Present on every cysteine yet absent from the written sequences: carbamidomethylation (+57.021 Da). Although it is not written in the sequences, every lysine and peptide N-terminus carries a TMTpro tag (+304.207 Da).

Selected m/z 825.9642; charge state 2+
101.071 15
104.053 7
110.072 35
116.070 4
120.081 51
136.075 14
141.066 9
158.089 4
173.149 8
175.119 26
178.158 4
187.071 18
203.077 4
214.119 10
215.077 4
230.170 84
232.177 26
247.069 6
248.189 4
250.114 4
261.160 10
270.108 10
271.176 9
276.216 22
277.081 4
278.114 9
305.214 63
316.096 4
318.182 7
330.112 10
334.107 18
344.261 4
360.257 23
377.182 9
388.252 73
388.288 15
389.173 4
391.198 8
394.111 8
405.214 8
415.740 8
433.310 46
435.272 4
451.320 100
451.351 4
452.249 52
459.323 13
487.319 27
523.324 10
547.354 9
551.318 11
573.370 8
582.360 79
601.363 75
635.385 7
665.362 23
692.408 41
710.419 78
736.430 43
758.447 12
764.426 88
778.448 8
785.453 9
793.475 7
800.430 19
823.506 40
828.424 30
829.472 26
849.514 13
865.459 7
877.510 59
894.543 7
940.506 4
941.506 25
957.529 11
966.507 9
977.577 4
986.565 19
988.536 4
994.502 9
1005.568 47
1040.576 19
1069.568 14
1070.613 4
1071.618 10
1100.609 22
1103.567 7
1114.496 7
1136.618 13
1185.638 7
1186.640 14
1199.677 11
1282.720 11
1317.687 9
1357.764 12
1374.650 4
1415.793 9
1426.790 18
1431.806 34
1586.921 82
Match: M[Oxidation]VNYIQMK - 99%
PTMs: oxidation on M1; Formula: C61[13C]14H125N13[15N]4O19S2; Precursor mass error: +0.5 ppm; Protein's organism: Homo sapiens; Precursor neutral mass: 1649.914 Da; Order taken from the database: none
Assigned peaks: 101.071 imm. Q; 104.053 imm. M; 136.075 imm. Y; 305.214 cleaved tag; 377.182 internal-VNY; 391.198 internal-NYI; 405.214 internal-YIQ; 433.310 y1-H2O; 451.320 y1; 452.249 b1; 487.319 b2-CH4SO; 523.324 a2; 551.318 b2; 582.360 y2; 601.363 b3-CH4SO; 665.362 b3; 692.408 y3-H2O; 710.419 y3; 764.426 b4-CH4SO; 800.430 a4; 823.506 y4; 828.424 b4; 877.510 b5-CH4SO; 941.506 b5; 986.565 y5; 1005.568 b6-CH4SO; 1069.568 b6; 1100.609 y6; 1199.677 y7

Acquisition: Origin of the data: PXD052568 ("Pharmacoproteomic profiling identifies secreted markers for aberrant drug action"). Biological source: Homo sapiens. Conditions of this sample: strain: HepaRG. For digestion, trypsin was used.